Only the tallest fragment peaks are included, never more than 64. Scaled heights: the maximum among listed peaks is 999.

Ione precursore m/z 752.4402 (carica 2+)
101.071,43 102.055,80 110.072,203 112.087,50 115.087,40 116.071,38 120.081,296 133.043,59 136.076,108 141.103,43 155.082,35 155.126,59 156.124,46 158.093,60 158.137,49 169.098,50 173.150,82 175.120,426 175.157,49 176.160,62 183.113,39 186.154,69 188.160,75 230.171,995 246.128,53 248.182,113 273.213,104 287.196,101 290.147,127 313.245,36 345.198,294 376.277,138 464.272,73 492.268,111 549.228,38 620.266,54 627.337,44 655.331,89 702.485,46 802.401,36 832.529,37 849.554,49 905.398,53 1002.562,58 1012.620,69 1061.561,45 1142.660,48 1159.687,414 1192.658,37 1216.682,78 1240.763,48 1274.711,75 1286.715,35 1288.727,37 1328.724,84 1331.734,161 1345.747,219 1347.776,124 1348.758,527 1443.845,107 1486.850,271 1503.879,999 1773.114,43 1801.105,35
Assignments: imm R-17 (112.087), imm F (120.081), imm Y (136.076), y1-17 (158.093), y1 (175.120), intact tag (230.171), b1 (345.198), a2 (464.272), b2 (492.268), a3 (627.337), b3 (655.331), y4 (702.485), b4 (802.401), y5-17 (832.529), y5 (849.554), y6 (1012.620), y7-17 (1142.660), y7 (1159.687), b6 (1216.682), precursor (1503.879)
Leading candidate: [+229.1629]-DFYFGK[+229.1629]LR (99%)
PTMs: a TMT 6/10/11-plex tag on the N-terminus and a TMT 6/10/11-plex tag on K6
Calculated monoisotopic mass: 1502.8651 Da
Explained intensity: 53%
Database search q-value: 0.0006
Residues whose order the peaks leave open: G5-K6

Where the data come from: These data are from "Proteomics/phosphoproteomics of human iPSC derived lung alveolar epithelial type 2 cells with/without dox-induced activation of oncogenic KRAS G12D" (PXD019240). The specimen is from Homo sapiens. Recorded for this sample: strain: iPSC line with NKX2-1 GFP and SFTPC tdTomato reporters; material: iPSC-derived alveolar epithelial type 2 cells; genotype: doxycycline-inducible KRAS G12D in AAVS1; extract: whole proteome; tmt mix: doxycycline vs vehicle. The protease used was trypsin. These spectra were measured on Q Exactive HF-X. Charge deconvolution was applied to those fragments whose charge was readable.